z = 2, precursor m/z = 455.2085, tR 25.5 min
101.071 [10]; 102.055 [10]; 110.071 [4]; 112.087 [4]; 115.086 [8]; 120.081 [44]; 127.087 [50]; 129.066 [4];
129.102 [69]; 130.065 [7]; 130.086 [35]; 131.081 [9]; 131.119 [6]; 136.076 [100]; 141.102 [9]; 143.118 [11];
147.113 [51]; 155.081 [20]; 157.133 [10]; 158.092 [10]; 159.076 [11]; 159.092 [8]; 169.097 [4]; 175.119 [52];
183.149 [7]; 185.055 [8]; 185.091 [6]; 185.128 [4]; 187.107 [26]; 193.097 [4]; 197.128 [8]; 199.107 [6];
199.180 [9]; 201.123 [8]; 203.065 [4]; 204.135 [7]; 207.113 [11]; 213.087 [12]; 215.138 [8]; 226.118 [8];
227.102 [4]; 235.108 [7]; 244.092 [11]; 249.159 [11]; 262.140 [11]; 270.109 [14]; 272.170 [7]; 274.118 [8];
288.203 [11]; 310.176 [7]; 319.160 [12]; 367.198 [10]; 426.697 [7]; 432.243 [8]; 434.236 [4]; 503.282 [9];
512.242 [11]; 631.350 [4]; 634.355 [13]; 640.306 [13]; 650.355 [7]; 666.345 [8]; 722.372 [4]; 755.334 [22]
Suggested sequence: GPDWSGYK
Match probability: 0.99
Modifications: none
Formula: C42H56N10O13
Calculated monoisotopic mass: 908.4028 Da
Precursor error: -0.4 ppm
Matched intensity: 45%
Bonds covered: 6 of 7
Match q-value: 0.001
Protein: Glutamine amidotransferase type-2 domain-containing protein (PTTT1_LOCUS26511, A0A8J9TNN8)
Precursor neutral mass: 908.402 Da
Residues the ladder does not order: W4-S5
Fragment annotation: 136.076 immonium Y, 129.102 y1-18, 147.113 y1, 127.087 a2, 130.086 y1-17, 755.334 y6, 155.081 b2, 270.109 b3, 640.306 y5, 367.198 y3, 159.092 immonium W, 310.176 y2, 426.697 y7^2

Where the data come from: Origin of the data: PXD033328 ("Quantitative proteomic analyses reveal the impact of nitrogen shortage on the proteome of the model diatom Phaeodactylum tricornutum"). The sample material stems from Phaeodactylum tricornutum. The study provides a reference proteome of the model diatom Phaeodactylum tricornutum under nitrogen shortage. Cells were grown for 7 days in triplicate flasks in nitrogen-rich (10N10P) or nitrate-free (00N10P) artificial seawater medium, and proteomes were compared by label-free quantitative proteomics. Proteolysis: trypsin. Fragmentation was carried out by HCD, with Q Exactive HF as the instrument.